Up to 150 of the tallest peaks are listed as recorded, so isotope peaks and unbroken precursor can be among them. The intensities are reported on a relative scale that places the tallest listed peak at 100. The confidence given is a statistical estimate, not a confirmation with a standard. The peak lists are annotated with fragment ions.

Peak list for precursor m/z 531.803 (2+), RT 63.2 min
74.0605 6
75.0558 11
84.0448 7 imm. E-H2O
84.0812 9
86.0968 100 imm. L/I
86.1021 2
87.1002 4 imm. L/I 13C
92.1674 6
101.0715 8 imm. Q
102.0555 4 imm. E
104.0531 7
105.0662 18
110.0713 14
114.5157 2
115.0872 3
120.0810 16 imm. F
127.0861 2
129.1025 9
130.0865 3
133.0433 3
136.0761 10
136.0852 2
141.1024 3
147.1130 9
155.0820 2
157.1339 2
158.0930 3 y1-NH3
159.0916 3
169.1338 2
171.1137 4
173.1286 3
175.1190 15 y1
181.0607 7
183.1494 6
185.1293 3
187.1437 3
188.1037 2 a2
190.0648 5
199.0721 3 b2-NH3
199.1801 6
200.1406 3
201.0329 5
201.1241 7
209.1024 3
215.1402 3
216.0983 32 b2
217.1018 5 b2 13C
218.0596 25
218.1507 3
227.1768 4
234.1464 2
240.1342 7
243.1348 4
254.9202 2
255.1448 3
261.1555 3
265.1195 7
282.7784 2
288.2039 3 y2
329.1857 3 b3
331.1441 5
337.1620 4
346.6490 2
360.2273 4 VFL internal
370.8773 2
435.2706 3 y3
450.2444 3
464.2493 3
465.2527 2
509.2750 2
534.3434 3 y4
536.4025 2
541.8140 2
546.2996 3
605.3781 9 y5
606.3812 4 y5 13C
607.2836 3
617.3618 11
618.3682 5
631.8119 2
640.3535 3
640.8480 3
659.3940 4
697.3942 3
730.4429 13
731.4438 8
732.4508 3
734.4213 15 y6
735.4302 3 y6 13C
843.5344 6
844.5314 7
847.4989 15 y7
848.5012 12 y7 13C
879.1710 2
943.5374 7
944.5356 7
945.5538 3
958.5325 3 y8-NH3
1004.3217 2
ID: SQLEAVFLR
Estimated probability: 99%
Modifications: none
Calculated mass: 1061.5869 Da
Share of listed intensity explained: 43%
Bonds covered: 7 of 8
Protein: 5'-3' exonuclease PLD3 (Pld3, O35405)
Residues: 456-464
Protein's organism: Mus musculus
Precursor neutral mass: 1061.591 Da
Order not shown by the fragments: S1-Q2

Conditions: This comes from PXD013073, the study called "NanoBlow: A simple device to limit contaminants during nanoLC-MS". The sample was taken from Mus musculus. Conditions of this sample: material: brain tryptic digest; dose: 100 ng peptide injected. Protein digestion was performed with trypsin. MS2 spectra: HCD, acquired on Q Exactive.